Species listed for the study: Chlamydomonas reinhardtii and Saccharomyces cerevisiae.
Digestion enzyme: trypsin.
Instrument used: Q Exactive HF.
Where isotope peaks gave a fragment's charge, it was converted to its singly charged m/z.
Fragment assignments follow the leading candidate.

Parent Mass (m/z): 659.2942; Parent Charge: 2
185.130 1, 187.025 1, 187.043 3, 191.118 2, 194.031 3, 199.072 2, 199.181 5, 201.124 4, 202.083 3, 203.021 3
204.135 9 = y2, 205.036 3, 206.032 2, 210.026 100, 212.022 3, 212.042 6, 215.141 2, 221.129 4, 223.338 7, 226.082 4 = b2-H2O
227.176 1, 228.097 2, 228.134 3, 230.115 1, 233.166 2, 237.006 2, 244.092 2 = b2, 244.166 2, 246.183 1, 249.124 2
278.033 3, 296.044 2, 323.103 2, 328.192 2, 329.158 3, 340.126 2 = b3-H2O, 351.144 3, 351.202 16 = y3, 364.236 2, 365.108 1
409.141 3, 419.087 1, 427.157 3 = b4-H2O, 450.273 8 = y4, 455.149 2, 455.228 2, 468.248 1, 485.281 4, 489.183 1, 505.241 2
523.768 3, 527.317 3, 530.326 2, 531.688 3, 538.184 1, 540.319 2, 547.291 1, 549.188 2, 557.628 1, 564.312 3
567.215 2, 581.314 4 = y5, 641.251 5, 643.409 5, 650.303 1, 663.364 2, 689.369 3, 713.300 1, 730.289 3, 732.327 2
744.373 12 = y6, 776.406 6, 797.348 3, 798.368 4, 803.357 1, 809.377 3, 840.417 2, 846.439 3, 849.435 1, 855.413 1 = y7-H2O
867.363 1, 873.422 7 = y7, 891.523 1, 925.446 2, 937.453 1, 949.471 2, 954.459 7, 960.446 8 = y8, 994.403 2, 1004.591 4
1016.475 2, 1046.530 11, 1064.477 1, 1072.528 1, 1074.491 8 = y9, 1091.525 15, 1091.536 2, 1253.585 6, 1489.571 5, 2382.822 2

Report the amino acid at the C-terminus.
Lysine (K)

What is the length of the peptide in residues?
Its length is 11 residues.

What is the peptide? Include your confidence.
{"ENNSEYMVFGK": "confident, 99%"}

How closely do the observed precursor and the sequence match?
Theoretical m/z = 659.2926, thus error = +2.4 ppm.

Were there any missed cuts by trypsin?
None.

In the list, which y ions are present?
y2, y3, y4, y5, y6, y7, y8 and y9.

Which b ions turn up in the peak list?
b2.